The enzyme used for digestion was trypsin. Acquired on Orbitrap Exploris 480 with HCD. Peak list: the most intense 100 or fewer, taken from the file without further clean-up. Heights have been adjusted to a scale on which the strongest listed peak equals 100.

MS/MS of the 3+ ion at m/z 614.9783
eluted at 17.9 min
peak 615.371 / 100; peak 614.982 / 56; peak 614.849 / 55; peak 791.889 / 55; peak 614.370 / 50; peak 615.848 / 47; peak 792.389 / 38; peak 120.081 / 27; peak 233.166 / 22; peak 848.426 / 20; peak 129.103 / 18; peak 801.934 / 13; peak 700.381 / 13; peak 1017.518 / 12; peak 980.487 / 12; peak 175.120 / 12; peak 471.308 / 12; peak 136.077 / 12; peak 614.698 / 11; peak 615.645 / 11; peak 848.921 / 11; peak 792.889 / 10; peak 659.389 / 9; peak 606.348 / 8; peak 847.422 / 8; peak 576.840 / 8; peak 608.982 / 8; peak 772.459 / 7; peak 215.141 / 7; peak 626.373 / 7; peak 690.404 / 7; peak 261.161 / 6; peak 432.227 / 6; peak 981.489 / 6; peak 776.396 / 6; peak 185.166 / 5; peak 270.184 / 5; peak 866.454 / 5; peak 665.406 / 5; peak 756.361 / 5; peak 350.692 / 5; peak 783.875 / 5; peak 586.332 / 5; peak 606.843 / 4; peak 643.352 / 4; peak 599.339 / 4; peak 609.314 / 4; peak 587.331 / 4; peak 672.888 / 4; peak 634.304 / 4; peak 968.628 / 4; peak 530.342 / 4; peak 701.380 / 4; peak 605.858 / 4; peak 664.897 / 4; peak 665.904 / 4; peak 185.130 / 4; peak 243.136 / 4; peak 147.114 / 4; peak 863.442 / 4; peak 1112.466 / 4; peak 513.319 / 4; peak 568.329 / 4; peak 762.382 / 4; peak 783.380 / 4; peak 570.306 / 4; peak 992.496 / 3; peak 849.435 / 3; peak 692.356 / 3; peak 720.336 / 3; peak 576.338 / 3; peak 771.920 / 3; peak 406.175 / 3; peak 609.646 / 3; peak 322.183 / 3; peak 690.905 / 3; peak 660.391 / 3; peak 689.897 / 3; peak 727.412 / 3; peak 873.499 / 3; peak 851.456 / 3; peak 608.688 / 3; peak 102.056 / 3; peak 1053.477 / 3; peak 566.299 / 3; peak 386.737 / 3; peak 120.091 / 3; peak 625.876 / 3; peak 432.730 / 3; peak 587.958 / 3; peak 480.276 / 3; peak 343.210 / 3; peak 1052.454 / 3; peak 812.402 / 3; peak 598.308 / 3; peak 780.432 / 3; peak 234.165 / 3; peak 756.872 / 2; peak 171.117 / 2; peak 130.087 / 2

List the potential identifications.
FLAERYAEYGGDKAPR
Probability: 99%

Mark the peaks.
614.982 [parent³⁺], 791.889 [y14²⁺], 792.389 [y14²⁺ isotope], 120.081 [imm F], 233.166 [a2], 848.426 [y15²⁺], 700.381 [y7], 980.487 [b8], 175.120 [y1], 471.308 [y4], 136.077 [imm Y], 848.921 [y15²⁺ isotope], 792.889 [y14²⁺ 2nd isotope], 608.982 [parent-H2O³⁺], 261.161 [b2], 432.227 [y8²⁺], 981.489 [b8 isotope], 756.361 [y13²⁺], 350.692 [y7²⁺], 783.875 [y14-NH3²⁺ isotope], 586.332 [y5], 643.352 [y6], 599.339 [b5-H2O], 609.314 [parent-H2O³⁺ isotope], 701.380 [y7 isotope], 185.130 [internal-LA], 863.442 [y8], 568.329 [y5-H2O], 762.382 [b6-H2O], 783.380 [y14-NH3²⁺], 992.496 [y9], 609.646 [parent-H2O³⁺ 2nd isotope], 322.183 [y6²⁺], 851.456 [b7], 102.056 [imm E], 432.730 [y8²⁺ isotope], 343.210 [y3]

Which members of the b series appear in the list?
b2, b7 and b8.

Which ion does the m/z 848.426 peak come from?
That's y15²⁺ at m/z 848.426, in other words the last 15 residues (LAERYAEYGGDKAPR), charge 2+.

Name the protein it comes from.
Fumarate reductase/succinate dehydrogenase flavoprotein domain protein (DEACI_3800, A0A8S0Y4W5), residues 277 to 292.